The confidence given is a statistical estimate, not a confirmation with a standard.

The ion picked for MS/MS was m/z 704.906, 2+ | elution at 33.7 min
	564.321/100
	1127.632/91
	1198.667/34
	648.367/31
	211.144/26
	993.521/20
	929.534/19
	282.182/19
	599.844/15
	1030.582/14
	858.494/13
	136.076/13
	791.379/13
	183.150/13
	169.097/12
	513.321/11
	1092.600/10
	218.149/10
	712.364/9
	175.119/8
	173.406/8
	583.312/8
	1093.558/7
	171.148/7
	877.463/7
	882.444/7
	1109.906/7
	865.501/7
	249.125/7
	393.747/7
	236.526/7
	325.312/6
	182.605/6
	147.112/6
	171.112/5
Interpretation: LPAPTAEALEVVAK
Confidence in the match: high
Modified residues: none; Calculated monoisotopic mass: 1407.7973 Da; Bond coverage: 10 of 13; Measured neutral mass: 1407.797 Da; Order not shown by the fragments: E7-E10
Peak assignments:
564.32 → y11++
1127.63 → y11
1198.67 → y12
648.37 → y13++
211.14 → b2
993.52 → b10
929.53 → y9
282.18 → b3
599.84 → y12++
1030.58 → y10
858.49 → y8
183.15 → a2
169.10 → int PA
1092.60 → b11
218.15 → y2
583.31 → int PTAEAL
147.11 → y1
171.11 → int VA

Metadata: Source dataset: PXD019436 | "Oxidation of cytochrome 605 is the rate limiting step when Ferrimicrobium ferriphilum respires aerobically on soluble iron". Sample origin: Ferrimicrobium acidiphilum DSM 19497. The protease here was trypsin. Mass spectrometer Orbitrap Fusion, fragmentation HCD.